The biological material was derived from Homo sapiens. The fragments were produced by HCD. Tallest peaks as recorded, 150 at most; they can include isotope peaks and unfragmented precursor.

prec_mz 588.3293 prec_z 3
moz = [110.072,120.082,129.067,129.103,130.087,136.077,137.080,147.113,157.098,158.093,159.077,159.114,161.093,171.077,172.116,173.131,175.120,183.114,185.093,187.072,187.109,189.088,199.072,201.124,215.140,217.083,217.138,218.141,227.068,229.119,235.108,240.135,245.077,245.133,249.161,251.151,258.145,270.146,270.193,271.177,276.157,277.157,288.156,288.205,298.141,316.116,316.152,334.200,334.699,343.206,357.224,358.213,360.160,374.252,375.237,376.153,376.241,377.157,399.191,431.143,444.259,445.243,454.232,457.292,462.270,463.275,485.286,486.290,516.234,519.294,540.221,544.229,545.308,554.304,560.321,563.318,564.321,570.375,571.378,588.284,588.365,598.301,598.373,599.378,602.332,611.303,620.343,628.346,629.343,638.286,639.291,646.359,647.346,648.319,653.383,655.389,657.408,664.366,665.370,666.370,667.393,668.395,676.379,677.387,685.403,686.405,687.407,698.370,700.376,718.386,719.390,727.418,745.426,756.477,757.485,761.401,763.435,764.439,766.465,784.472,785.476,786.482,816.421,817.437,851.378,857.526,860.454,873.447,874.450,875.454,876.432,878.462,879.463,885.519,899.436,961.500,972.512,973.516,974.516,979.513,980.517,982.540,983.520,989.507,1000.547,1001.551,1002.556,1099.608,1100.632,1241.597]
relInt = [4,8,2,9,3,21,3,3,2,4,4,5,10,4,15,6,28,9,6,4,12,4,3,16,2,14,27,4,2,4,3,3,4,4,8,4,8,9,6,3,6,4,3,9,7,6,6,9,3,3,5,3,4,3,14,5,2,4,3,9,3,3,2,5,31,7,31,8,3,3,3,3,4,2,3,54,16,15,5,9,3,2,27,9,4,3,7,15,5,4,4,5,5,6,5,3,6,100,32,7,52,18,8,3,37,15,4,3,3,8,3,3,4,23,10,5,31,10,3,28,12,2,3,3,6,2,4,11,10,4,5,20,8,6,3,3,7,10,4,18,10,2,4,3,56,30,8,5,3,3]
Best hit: RLSQLSVTDVTTSSLR [almost certain, 99%]
Mods: none
Elemental formula: C73H131N23O27
Intensity explained: 71%
What each peak is:
175.120 y_1
288.205 y_2
375.237 y_3
462.270 y_4
563.318 y_5
664.366 y_6
763.435 y_7
878.462 y_8
979.513 y_9
270.193 b_2
357.224 b_3
485.286 b_4
598.373 b_5
685.403 b_6
343.206 b_6++
784.472 b_7
885.519 b_8
1000.547 b_9
1099.608 b_10
158.093 y_1-NH3
271.177 y_2-NH3
358.213 y_3-NH3
444.259 y_4-H2O
445.243 y_4-NH3
545.308 y_5-H2O
646.359 y_6-H2O
745.426 y_7-H2O
860.454 y_8-H2O
961.500 y_9-H2O
667.393 b_6-H2O
334.200 b_6-H2O++
766.465 b_7-H2O
982.540 b_9-H2O
983.520 b_9-NH3
457.292 a_4
570.375 a_5
657.408 a_6
756.477 a_7
857.526 a_8
159.114 SV-CO internal
161.093 TS-CO internal
171.077 TS-H2O internal
173.131 LS-CO internal
183.114 LS-H2O internal
187.109 SV internal
189.088 TS internal
199.072 TD-H2O internal
201.124 LS internal
217.083 TD internal
270.146 SVT-H2O internal
288.156 SVT internal
298.141 VTD-H2O internal
316.152 VTD internal
334.699 b_6-H2O++ 13C
376.241 y_3 13C
463.275 y_4 13C
486.290 b_4 13C
564.321 y_5 13C
571.378 a_5 13C
599.378 b_5 13C
665.370 y_6 13C
666.370 y_6 13C2
668.395 b_6-H2O 13C
686.405 b_6 13C
687.407 b_6 13C2
757.485 a_7 13C
764.439 y_7 13C
785.476 b_7 13C
786.482 b_7 13C2
879.463 y_8 13C
980.517 y_9 13C
1001.551 b_9 13C
1002.556 b_9 13C2